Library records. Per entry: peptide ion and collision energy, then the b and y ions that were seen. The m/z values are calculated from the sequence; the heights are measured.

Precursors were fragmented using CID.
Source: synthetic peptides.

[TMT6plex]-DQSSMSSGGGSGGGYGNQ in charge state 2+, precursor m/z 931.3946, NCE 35
<pre>
318.1408 / 9 (y3)
345.1971 / 7 (b1)
473.2557 / 10 (b2)
481.2041 / 7 (y4)
538.2256 / 8 (y5)
560.2878 / 16 (b3)
595.2471 / 12 (y6)
647.3198 / 19 (b4)
652.2686 / 31 (y7)
739.3005 / 18 (y8)
778.3603 / 100 (b5)
796.3220 / 25 (y9)
853.3435 / 23 (y10)
865.3923 / 69 (b6)
910.3649 / 43 (y11)
952.4243 / 55 (b7)
997.3970 / 43 (y12)
1009.4458 / 29 (b8)
1066.4673 / 41 (b9)
1084.4290 / 61 (y13)
1123.4888 / 26 (b10)
1210.5208 / 52 (b11)
1215.4695 / 11 (y14)
1267.5422 / 24 (b12)
1302.5015 / 9 (y15)
1324.5637 / 19 (b13)
1381.5851 / 17 (b14)
1389.5336 / 6 (y16)
1517.5922 / 3 (y17)
1544.6484 / 45 (b15)
1601.6699 / 11 (b16)
1715.7129 / 8 (b17)
</pre>

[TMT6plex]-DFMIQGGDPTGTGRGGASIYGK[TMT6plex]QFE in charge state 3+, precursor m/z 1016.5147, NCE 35
<pre>
345.1971 / 4 (b1)
492.2656 / 4 (b2)
623.3060 / 8 (b3)
736.3901 / 7 (b4)
771.4173 / 1 (y12^2+)
780.4453 / 1 (y4)
799.9280 / 1 (y13^2+)
831.9090 / 2 (b14^2+)
837.4668 / 4 (y5)
864.4487 / 7 (b5)
878.9626 / 3 (y15^2+)
921.4702 / 2 (b6)
924.4490 / 1 (b17^2+)
929.4865 / 1 (y16^2+)
967.9650 / 6 (b18^2+)
978.0128 / 93 (y17^2+)
978.4916 / 100 (b7)
1000.5301 / 3 (y6)
1092.5477 / 5 (y20^2+)
1093.5186 / 63 (b8)
1106.0387 / 1 (b20^2+)
1113.6141 / 1 (y7)
1156.5770 / 3 (y21^2+)
1200.6462 / 2 (y8)
1213.1191 / 4 (y22^2+)
1278.6393 / 3 (y23^2+)
1352.1736 / 6 (y24^2+)
1385.7262 / 3 (y11)
</pre>

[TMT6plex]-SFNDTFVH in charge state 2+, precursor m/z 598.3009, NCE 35
<pre>
255.1452 / 11 (y2)
317.2022 / 1 (b1)
402.2136 / 4 (y3)
440.2034 / 2 (y7^2+)
464.2707 / 1 (b2)
503.2613 / 21 (y4)
578.3136 / 3 (b3)
693.3405 / 38 (b4)
794.3882 / 15 (b5)
941.4566 / 44 (b6)
1040.5250 / 100 (b7)
</pre>

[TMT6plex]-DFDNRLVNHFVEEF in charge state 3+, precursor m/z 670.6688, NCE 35
<pre>
345.1971 / 5 (b1)
424.1714 / 3 (y3)
439.2219 / 5 (b5^2+)
523.2399 / 3 (y4)
545.2982 / 8 (b7^2+)
567.2849 / 12 (y9^2+)
602.3196 / 38 (b8^2+)
607.2925 / 93 (b3)
645.3355 / 3 (y10^2+)
702.3569 / 65 (y11^2+)
744.3833 / 73 (b10^2+)
793.9175 / 100 (b11^2+)
807.3672 / 5 (y6)
833.4046 / 5 (y13^2+)
858.4388 / 65 (b12^2+)
921.4101 / 3 (y7)
922.9601 / 23 (b13^2+)
</pre>

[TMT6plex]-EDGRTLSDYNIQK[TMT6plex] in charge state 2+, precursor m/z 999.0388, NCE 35
<pre>
359.2128 / 4 (b1)
376.2757 / 48 (y1)
474.2397 / 12 (b2)
504.3343 / 16 (y2)
655.8613 / 4 (y9^2+)
687.3623 / 8 (b4)
731.4613 / 12 (y4)
733.9119 / 4 (y10^2+)
747.3753 / 4 (b11^2+)
762.4226 / 92 (y11^2+)
788.4100 / 8 (b5)
811.4046 / 16 (b12^2+)
819.9361 / 8 (y12^2+)
894.5247 / 100 (y5)
901.4941 / 8 (b6)
988.5261 / 4 (b7)
1096.5836 / 8 (y7)
1103.5530 / 72 (b8)
1209.6677 / 8 (y8)
1266.6163 / 4 (b9)
1310.7153 / 8 (y9)
1380.6593 / 4 (b10)
1493.7434 / 8 (b11)
1523.8379 / 8 (y11)
1621.8019 / 8 (b12)
</pre>

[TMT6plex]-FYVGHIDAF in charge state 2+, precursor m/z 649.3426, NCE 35
<pre>
417.2290 / 41 (b5^2+)
465.2344 / 2 (y4)
473.7710 / 19 (b6^2+)
531.2845 / 100 (b7^2+)
540.3019 / 2 (b2)
566.8030 / 92 (b8^2+)
602.2933 / 1 (y5)
639.3704 / 5 (b3)
659.3148 / 1 (y6)
696.3918 / 14 (b4)
833.4507 / 15 (b5)
946.5348 / 3 (b6)
</pre>

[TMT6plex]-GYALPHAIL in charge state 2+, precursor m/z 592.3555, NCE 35
<pre>
434.7476 / 19 (b6^2+)
470.2661 / 100 (b7^2+)
521.2921 / 1 (b3)
526.8082 / 84 (b8^2+)
550.3348 / 10 (y5)
634.3762 / 15 (b4)
731.4290 / 1 (b5)
868.4879 / 2 (b6)
</pre>

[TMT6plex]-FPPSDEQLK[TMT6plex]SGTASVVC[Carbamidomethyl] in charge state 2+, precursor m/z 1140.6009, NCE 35
<pre>
377.2386 / 10 (b1)
658.3762 / 1 (b4)
750.9268 / 9 (b9^2+)
773.4031 / 20 (b5)
780.3557 / 1 (y8)
794.4427 / 4 (b10^2+)
822.9535 / 3 (b11^2+)
855.4325 / 1 (y14^2+)
873.4774 / 9 (b12^2+)
902.4457 / 5 (b6)
903.9589 / 2 (y15^2+)
908.9959 / 16 (b13^2+)
952.5119 / 100 (b14^2+)
1002.0461 / 48 (b15^2+)
1030.5043 / 4 (b7)
1051.5803 / 84 (b16^2+)
1250.6976 / 3 (y10)
1378.7562 / 3 (y11)
1500.8462 / 3 (b9)
1507.7987 / 16 (y12)
1587.8783 / 1 (b10)
1622.8257 / 1 (y13)
1709.8578 / 1 (y14)
1806.9105 / 3 (y15)
1904.0166 / 21 (b14)
</pre>

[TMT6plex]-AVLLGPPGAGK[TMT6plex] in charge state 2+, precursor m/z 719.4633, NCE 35
<pre>
301.2073 / 18 (b1)
329.7079 / 1 (y5^2+)
376.2757 / 4 (y1)
378.2343 / 5 (y6^2+)
400.2757 / 40 (b2)
433.2972 / 11 (y2)
504.3343 / 4 (y3)
513.3598 / 67 (b3)
561.3558 / 11 (y4)
626.4438 / 67 (b4)
658.4086 / 22 (y5)
683.4653 / 74 (b5)
755.4613 / 78 (y6)
780.5181 / 2 (b6)
812.4828 / 100 (y7)
925.5668 / 35 (y8)
934.5923 / 2 (b8)
1005.6295 / 5 (b9)
1038.6509 / 21 (y9)
1062.6509 / 2 (b10)
1137.7194 / 8 (y10)
</pre>

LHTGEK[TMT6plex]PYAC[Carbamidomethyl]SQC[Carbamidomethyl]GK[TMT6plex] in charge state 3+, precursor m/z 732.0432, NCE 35
<pre>
251.1503 / 17 (b2)
352.1979 / 5 (b3)
376.2757 / 8 (y1)
404.7129 / 2 (y5^2+)
433.2972 / 15 (y2)
448.2636 / 9 (b6^2+)
484.7282 / 2 (y6^2+)
520.2468 / 5 (y7^2+)
538.2620 / 3 (b5)
578.3217 / 9 (b8^2+)
593.3278 / 21 (y3)
601.7784 / 4 (y8^2+)
613.8402 / 15 (b9^2+)
650.3048 / 15 (y9^2+)
693.8555 / 19 (b10^2+)
721.3864 / 15 (y4)
801.4008 / 11 (b12^2+)
808.4185 / 13 (y5)
828.9337 / 10 (y10^2+)
881.4161 / 10 (b13^2+)
893.4550 / 4 (y11^2+)
895.5199 / 9 (b6)
909.9269 / 4 (b14^2+)
921.9658 / 72 (y12^2+)
968.4491 / 10 (y6)
972.4896 / 100 (y13^2+)
992.5726 / 7 (b7)
1039.4862 / 4 (y7)
1155.6360 / 2 (b8)
1226.6731 / 3 (b9)
1299.6023 / 10 (y9)
</pre>

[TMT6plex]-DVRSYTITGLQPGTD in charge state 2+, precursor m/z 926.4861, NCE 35
<pre>
345.1971 / 7 (b1)
389.1667 / 19 (y4)
444.2656 / 1 (b2)
517.2253 / 2 (y5)
532.8005 / 1 (b7^2+)
600.3667 / 2 (b3)
611.8351 / 10 (b9^2+)
668.3771 / 16 (b10^2+)
687.3308 / 2 (y7)
732.4064 / 100 (b11^2+)
780.9328 / 3 (b12^2+)
788.3785 / 3 (y8)
809.4435 / 6 (b13^2+)
850.4620 / 4 (b5)
859.9673 / 19 (b14^2+)
901.4625 / 2 (y9)
951.5097 / 3 (b6)
1064.5938 / 10 (b7)
1165.5735 / 6 (y11)
1222.6630 / 4 (b9)
1335.7469 / 17 (b10)
1408.7067 / 1 (y13)
1463.8055 / 55 (b11)
1507.7751 / 10 (y14)
</pre>